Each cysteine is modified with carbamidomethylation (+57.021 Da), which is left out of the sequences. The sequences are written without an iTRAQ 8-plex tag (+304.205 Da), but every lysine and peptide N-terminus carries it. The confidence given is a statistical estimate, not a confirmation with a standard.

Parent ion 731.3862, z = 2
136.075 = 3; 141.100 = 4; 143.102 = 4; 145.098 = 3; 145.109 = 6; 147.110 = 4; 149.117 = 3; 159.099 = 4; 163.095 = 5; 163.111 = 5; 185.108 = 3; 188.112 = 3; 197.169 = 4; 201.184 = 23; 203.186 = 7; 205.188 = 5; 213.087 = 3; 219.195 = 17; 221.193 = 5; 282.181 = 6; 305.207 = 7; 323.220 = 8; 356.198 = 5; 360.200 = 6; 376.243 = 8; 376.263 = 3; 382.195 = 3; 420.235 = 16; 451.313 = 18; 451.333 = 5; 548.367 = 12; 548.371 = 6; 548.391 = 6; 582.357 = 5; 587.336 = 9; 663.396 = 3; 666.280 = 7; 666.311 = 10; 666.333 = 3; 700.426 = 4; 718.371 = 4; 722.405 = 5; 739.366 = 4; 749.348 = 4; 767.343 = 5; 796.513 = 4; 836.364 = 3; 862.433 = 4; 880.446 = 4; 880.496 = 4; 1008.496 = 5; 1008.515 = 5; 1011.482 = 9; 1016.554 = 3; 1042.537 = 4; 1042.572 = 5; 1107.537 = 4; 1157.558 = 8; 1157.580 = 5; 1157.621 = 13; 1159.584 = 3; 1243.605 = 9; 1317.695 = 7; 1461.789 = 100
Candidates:
#1 DMDTLMK 0.95
Mods: only the fixed ones | Calculated monoisotopic mass: 1460.7828 Da | Share of listed intensity explained: 38% | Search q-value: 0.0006 | Protein: 3-dehydroquinate synthase, chloroplastic (Ahy_Scaffold1g107126, A0A444WUN5) | Residues: 155-161 | Protein's organism: Arachis hypogaea | Neutral mass: 1460.758 Da
Explained peaks:
420.24 b1
451.31 y1
582.36 y2
666.31 b3
722.41 precursor-18^2+
749.35 b4-18
767.34 b4
862.43 b5-18
880.45 b5
1011.48 b6
1042.57 y6
1461.79 precursor

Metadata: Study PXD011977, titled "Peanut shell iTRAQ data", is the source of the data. Organism of origin: Arachis hypogaea. Sample details: run type: fraction series; material: shell; extract: high-pH reversed-phase peptide fraction; itraq channels: mixed treatment conditions. Digest: trypsin. What were the spectra measured on? TripleTOF 5600.